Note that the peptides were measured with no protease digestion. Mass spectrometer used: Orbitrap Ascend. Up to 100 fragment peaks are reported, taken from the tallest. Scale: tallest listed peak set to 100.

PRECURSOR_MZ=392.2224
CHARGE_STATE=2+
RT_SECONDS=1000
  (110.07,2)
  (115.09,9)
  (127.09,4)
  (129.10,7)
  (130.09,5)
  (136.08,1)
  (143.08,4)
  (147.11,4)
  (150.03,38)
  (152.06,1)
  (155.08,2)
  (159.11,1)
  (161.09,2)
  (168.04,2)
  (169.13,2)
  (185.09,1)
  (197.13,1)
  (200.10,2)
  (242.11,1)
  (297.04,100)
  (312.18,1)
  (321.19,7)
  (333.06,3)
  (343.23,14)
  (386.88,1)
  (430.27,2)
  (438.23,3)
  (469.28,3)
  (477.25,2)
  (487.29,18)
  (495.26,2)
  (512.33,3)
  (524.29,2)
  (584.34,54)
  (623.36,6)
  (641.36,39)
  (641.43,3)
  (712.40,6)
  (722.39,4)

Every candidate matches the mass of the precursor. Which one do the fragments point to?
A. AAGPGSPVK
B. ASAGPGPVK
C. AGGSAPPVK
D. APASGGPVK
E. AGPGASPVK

The peptide is AAGPGSPVK (A). Match counts for b and y ions: 10 for A, 3 for B, 3 for C, 3 for D and 4 for E.

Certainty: confident
Explained peaks: {"115.09": "a2", "127.09": "internal GP-CO", "129.10": "y1-H2O", "130.09": "y1-NH3", "143.08": "b2", "147.11": "y1", "155.08": "internal GP", "169.13": "internal PV-CO", "185.09": "internal SP", "197.13": "internal PV", "200.10": "b3", "242.11": "internal PGS", "312.18": "y7-H2O^2", "321.19": "y7^2", "343.23": "y3", "430.27": "y4", "438.23": "internal PGSPV", "469.28": "y5-H2O", "487.29": "y5", "584.34": "y6", "623.36": "y7-H2O", "641.36": "y7", "712.40": "y8"}